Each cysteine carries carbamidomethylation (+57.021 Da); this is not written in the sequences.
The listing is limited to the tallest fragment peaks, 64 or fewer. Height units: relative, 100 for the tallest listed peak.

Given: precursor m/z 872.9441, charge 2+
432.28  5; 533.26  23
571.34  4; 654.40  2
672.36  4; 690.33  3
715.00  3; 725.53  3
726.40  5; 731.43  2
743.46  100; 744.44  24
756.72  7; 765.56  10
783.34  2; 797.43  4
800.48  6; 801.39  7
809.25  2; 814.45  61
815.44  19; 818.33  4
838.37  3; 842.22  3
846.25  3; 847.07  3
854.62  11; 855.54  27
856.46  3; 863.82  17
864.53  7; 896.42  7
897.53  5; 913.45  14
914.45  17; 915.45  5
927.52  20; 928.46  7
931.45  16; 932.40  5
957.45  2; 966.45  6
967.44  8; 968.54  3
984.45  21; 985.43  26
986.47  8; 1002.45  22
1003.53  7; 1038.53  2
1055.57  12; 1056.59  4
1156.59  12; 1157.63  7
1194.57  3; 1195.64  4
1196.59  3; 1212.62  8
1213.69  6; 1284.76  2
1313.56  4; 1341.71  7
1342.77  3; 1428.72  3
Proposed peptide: TNTSGQTQIAPITGNNK [confident]
Chemical formula: C71H121N23O28; Monoisotopic mass: 1743.8751 Da; Intensity explained: 82%; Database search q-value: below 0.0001; Protein: Syntenin-1 (CGI_10024846, K1QH68); Position in protein: 87-103; Organism: Magallana gigas; Measured neutral mass: 1743.874 Da
Ions assigned: 432.28 = y4 | 533.26 = y5 | 743.46 = y7 | 814.45 = y8 | 927.52 = y9 | 1055.57 = y10 | 1156.59 = y11 | 1284.76 = y12 | 1341.71 = y13 | 1428.72 = y14 | 715.00 = y14(2+) | 765.56 = y15(2+) | 690.33 = b7 | 818.33 = b8 | 931.45 = b9 | 1002.45 = b10 | 1212.62 = b12 | 1313.56 = b13 | 726.40 = y7-NH3 | 797.43 = y8-NH3 | 1038.53 = y10-NH3 | 571.34 = b6-H2O | 672.36 = b7-H2O | 801.39 = b8-NH3 | 913.45 = b9-H2O | 914.45 = b9-NH3 | 984.45 = b10-H2O | 985.43 = b10-NH3 | 1194.57 = b12-H2O | 1195.64 = b12-NH3 | 863.82 = p-H2O(2+) | 744.44 = y7 isotope | 815.44 = y8 isotope | 915.45 = b9-NH3 isotope | 928.46 = y9 isotope | 932.40 = b9 isotope | 986.47 = b10-NH3 isotope | 1003.53 = b10 isotope | 1056.59 = y10 isotope | 1157.63 = y11 isotope | 1196.59 = b12-NH3 isotope | 1213.69 = b12 isotope

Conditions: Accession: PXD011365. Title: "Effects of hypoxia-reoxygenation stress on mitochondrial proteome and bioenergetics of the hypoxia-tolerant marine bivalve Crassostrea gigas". The sample was sourced from Magallana gigas. Sample conditions: material: gill mitochondria; extract: phosphoprotein-enriched mitochondrial proteins. Proteins were cut into peptides with trypsin. Low-resolution MS/MS; allow 0.5 m/z on fragment masses.